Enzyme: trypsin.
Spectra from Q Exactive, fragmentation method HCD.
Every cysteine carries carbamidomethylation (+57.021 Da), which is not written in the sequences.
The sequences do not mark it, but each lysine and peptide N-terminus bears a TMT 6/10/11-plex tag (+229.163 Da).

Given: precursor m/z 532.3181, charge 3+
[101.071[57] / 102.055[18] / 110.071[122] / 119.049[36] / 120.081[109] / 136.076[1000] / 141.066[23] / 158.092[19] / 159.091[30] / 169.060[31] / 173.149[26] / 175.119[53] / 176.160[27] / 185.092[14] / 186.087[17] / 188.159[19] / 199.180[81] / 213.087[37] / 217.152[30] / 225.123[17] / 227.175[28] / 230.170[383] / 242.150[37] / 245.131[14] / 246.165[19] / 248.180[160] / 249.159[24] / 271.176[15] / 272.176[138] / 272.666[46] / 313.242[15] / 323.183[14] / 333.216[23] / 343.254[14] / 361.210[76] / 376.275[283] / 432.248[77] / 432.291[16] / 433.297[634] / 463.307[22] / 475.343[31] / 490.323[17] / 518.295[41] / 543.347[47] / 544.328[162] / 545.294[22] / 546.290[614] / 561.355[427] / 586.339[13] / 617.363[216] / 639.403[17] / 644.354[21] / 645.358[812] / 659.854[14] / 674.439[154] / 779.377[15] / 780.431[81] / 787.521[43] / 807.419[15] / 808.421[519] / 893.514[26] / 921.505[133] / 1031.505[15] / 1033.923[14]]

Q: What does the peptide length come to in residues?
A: Residues: 10.

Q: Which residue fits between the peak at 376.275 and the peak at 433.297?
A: A gap of 57.022 fits glycine (G), residue mass 57.021.

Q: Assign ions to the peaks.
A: 376.275: y(1) | 433.297: y(2) | 217.152: y(2)^2+ | 561.355: y(3) | 674.439: y(4) | 787.521: y(5) | 361.210: b(1) | 432.248: b(2) | 546.290: b(3) | 645.358: b(4) | 808.421: b(5) | 921.505: b(6) | 543.347: y(3)-18 | 544.328: y(3)-17 | 272.666: y(3)-17^2+ | 333.216: a(1) | 518.295: a(3) | 617.363: a(4) | 780.431: a(5) | 893.514: a(6) | 158.092: AN-28 internal | 186.087: AN internal | 199.180: LI-28 internal | 227.175: LI internal | 242.150: IQ internal | 101.071: Q immonium | 136.076: Y immonium | 230.170: intact tag

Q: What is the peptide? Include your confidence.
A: MANVYLIQGK [almost certain, 99%]

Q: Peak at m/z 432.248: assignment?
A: m/z 432.248 represents b(2), namely the first 2 residues (MA), charge 1+.